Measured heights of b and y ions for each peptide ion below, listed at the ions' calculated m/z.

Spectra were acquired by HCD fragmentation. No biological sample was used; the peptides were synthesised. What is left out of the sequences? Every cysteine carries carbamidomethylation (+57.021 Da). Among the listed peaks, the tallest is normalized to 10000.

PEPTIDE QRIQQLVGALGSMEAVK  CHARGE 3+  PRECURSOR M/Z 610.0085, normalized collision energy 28
721.355=10000 [y7] / 962.498=8022 [y10] / 767.452=4402 [b6] / 654.368=3801 [b5]
384.230=3611 [b6^2+] / 327.688=3555 [b5^2+] / 994.579=3350 [b9] / 462.275=2964 [b8^2+]
834.439=2935 [y8] / 497.793=2101 [b9^2+] / 866.521=1849 [b7] / 1061.566=1708 [y11]
664.333=1608 [y6] / 433.764=1550 [b7^2+] / 923.542=1239 [b8] / 905.476=970 [y9]
526.310=844 [b4] / 417.723=835 [y8^2+] / 147.113=818 [y1] / 317.218=573 [y3]
577.301=560 [y5] / 446.261=388 [y4] / 246.181=297 [y2] / 554.335=273 [b10^2+]
398.251=141 [b3] / 531.287=135 [y11^2+] / 582.846=135 [b11^2+] / 626.362=129 [b12^2+]
772.429=109 [y15^2+] / 263.658=77 [b4^2+]

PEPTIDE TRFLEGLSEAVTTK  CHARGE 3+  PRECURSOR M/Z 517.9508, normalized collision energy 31
518.309=10000 [b4] / 704.373=7744 [b6] / 735.388=6719 [y7] / 519.314=4734 [y5]
648.356=3193 [y6] / 817.457=3010 [b7] / 517.772=2710 [y10^2+] / 147.113=2163 [y1]
349.208=2137 [y3] / 647.351=1776 [b5] / 448.277=1473 [y4] / 248.160=1076 [y2]
904.489=779 [b8] / 905.494=695 [y9] / 368.198=603 [y7^2+] / 452.748=573 [b8^2+]
405.224=570 [b3] / 352.690=410 [b6^2+] / 703.370=313 [b13^2+] / 1033.531=305 [b9]
409.232=247 [b7^2+] / 647.848=247 [y12^2+] / 1034.536=244 [y10] / 848.472=236 [y8]
602.322=201 [b11^2+] / 453.251=167 [y9^2+]

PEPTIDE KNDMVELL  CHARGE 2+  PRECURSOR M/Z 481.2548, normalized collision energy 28
717.324=10000 [b6] / 132.102=5508 [y1] / 830.408=4348 [b7] / 245.186=2905 [y2]
588.281=2820 [b5] / 489.213=1216 [b4] / 358.172=386 [b3] / 359.165=362 [b6^2+]
294.644=208 [b5^2+] / 374.229=168 [y3]

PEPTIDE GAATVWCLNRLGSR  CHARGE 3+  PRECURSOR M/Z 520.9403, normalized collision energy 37
581.301=10000 [y9^2+] / 630.835=5405 [y10^2+] / 681.359=4258 [y11^2+] / 175.119=3127 [y1]
716.878=2756 [y12^2+] / 488.261=2537 [y8^2+] / 129.066=2246 [b2] / 702.401=1942 [y6]
200.103=1113 [b3] / 432.257=884 [y4] / 815.485=493 [y7] / 408.246=449 [y7^2+]
301.151=373 [b4] / 319.172=367 [y3]

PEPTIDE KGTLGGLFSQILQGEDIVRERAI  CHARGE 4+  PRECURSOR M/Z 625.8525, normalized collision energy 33
699.889=10000 [y12^2+] / 643.347=5933 [y11^2+] / 756.431=4138 [y13^2+] / 579.317=3623 [y10^2+]
627.382=2443 [b7] / 989.541=2184 [b10] / 700.898=2000 [b14^2+] / 774.451=1349 [b8]
428.772=1260 [y7^2+] / 863.976=1016 [y15^2+] / 820.460=921 [y14^2+] / 486.285=810 [y8^2+]
132.102=560 [y1] / 861.483=555 [b9] / 1102.625=536 [b11] / 431.245=446 [b9^2+]
514.298=419 [b6] / 550.807=312 [y9^2+] / 495.274=262 [b10^2+] / 359.240=197 [y3]
937.510=195 [y16^2+] / 466.928=194 [y12^3+] / 387.729=156 [b8^2+] / 372.230=136 [y6^2+]
186.124=110 [b2] / 287.171=90 [b3]

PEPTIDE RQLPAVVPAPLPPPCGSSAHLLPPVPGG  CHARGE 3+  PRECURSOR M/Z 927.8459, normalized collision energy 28
230.114=10000 [y3] / 1142.704=8745 [b11] / 523.287=8379 [y6] / 764.478=4907 [b7]
1130.125=3833 [b22^2+] / 932.568=3213 [b9] / 820.417=2388 [y17^2+] / 1073.583=1941 [b21^2+]
1017.041=1500 [b20^2+] / 1131.616=1307 [y12] / 1639.826=1209 [y17] / 515.314=1164 [b10^2+]
665.409=1129 [b6] / 1542.773=910 [y16] / 1276.712=826 [b25^2+] / 382.742=652 [b7^2+]
431.269=616 [b8^2+] / 466.787=332 [b9^2+] / 1239.757=322 [b12] / 771.890=302 [y16^2+]
1445.721=292 [y15] / 571.856=240 [b11^2+] / 636.372=215 [y7] / 948.512=212 [b19^2+]
426.235=212 [y5] / 925.485=202 [y19^2+] / 620.382=199 [b12^2+] / 566.341=186 [b5]

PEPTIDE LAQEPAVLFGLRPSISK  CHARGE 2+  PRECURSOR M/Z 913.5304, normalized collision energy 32
1384.831=10000 [y13] / 692.919=3367 [y13^2+] / 1117.673=3149 [y10] / 1004.589=2615 [y9]
313.187=2344 [b3] / 857.520=1897 [y8] / 1513.874=1461 [y14] / 442.230=1236 [b4]
1216.741=1016 [y11] / 185.128=784 [b2] / 1287.778=717 [y12] / 531.314=641 [y5]
757.440=518 [y14^2+] / 234.145=511 [y2] / 687.415=484 [y6] / 821.470=477 [y15^2+]
1295.747=411 [b12] / 856.988=397 [y16^2+] / 800.499=340 [y7] / 709.388=314 [b7]
608.874=279 [y11^2+] / 147.113=267 [y1] / 822.472=258 [b8] / 610.320=199 [b6]
347.229=151 [y3]

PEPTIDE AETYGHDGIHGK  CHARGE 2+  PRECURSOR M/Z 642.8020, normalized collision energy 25
542.762=10000 [y10^2+] / 820.406=4539 [y8] / 204.134=3306 [y2] / 492.238=3140 [y9^2+]
1081.470=2539 [b10] / 341.193=2446 [y3] / 1084.517=2314 [y10] / 944.411=2159 [b9]
511.299=2054 [y5] / 569.749=2026 [b11^2+] / 302.135=2002 [b3] / 983.469=1929 [y9]
626.326=1897 [y6] / 201.087=1791 [b2] / 763.385=1326 [y7] / 774.305=1295 [b7]
607.283=1188 [y11^2+] / 541.239=1101 [b10^2+] / 659.278=750 [b6] / 410.707=518 [y8^2+]
147.113=448 [y1] / 831.327=427 [b8] / 1138.491=425 [b11]

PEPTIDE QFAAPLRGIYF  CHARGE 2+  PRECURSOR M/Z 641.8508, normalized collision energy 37
865.493=10000 [y7] / 1007.567=8413 [y9] / 166.086=4438 [y1] / 936.530=3867 [y8]
276.134=1299 [b2] / 347.171=1171 [b3] / 1154.636=984 [y10] / 655.356=741 [y5]
768.440=420 [y6] / 433.250=282 [y7^2+] / 559.311=226 [b10^2+]

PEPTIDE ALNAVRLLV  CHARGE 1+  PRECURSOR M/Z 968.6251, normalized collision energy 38
299.171=10000 [b3] / 370.208=8765 [b4] / 625.378=5024 [b6] / 185.128=2251 [b2]
469.277=1744 [b5] / 500.355=1355 [y4] / 851.546=1152 [b8] / 738.462=928 [b7]
670.461=704 [y6] / 599.424=509 [y5] / 784.504=433 [y7] / 231.170=228 [y2]

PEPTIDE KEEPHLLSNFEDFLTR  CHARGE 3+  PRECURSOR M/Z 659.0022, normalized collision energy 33
621.299=10000 [b5] / 621.312=10000 [y10^2+] / 1128.532=9868 [y9] / 651.346=9590 [y5]
311.153=9214 [b5^2+] / 780.389=7930 [y6] / 367.695=6440 [b6^2+] / 536.319=6333 [y4]
927.457=5293 [y7] / 175.119=5195 [y1] / 1041.500=4167 [y8] / 1241.616=3767 [y10]
389.251=2783 [y3] / 524.775=2683 [b9^2+] / 734.383=2268 [b6] / 794.910=2159 [y13^2+]
387.187=2065 [b3] / 276.167=2023 [y2] / 598.309=1888 [b10^2+] / 1354.700=1675 [y11]
847.467=1597 [b7] / 467.753=1561 [b8^2+] / 258.145=1423 [b2] / 424.237=1343 [b7^2+]
1048.542=1277 [b9] / 720.344=794 [b12^2+] / 859.431=791 [y14^2+] / 326.177=750 [y5^2+]

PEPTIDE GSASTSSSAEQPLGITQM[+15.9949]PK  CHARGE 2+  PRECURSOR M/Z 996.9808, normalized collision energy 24
1000.550=10000 [y9] / 790.413=3066 [y7] / 620.307=2739 [y5] / 993.412=2490 [b11]
1328.688=2014 [y12] / 1257.651=1699 [y11] / 244.166=1576 [y2] / 1128.608=1317 [y10]
519.260=1189 [y4] / 865.353=1102 [b10] / 889.435=1087 [y17^2+] / 391.201=917 [y3]
404.178=880 [b5] / 578.242=793 [b7]